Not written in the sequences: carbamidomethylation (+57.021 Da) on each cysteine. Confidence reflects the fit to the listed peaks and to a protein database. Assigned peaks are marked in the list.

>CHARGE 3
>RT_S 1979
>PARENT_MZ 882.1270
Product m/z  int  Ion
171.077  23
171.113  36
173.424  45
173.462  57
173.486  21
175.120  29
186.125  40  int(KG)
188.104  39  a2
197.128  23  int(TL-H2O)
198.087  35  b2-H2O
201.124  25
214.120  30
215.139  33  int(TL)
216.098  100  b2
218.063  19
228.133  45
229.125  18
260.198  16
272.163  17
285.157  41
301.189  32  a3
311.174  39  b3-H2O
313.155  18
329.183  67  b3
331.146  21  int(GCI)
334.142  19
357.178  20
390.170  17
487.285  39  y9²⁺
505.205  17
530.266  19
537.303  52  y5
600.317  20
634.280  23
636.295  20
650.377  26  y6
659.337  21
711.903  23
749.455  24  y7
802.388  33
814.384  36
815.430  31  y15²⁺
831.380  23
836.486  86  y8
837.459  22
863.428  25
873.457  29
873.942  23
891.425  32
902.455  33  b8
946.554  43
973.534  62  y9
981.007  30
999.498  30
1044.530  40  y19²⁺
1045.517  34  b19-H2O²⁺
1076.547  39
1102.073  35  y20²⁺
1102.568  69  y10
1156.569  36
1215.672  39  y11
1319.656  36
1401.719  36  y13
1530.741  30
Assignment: NTLIDKGCIVEGEIEHSVIFSGVK
Reliability: secure
Precursor error: +0.5 ppm
Matched intensity: 48%
Bond coverage: 14 of 23
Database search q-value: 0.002
Taxon: Fusobacterium nucleatum
Neutral mass: 2643.359 Da

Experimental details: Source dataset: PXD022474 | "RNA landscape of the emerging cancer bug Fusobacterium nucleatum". Sample origin: Fusobacterium nucleatum subsp. nucleatum ATCC 23726. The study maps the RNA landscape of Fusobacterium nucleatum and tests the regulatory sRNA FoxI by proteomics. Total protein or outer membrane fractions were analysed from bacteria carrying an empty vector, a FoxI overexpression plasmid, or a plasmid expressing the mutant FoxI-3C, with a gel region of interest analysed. Conditions of this sample: strain: ATCC 23726. The protein sample was treated with trypsin for digestion. How were the spectra acquired? On Orbitrap Fusion, using HCD.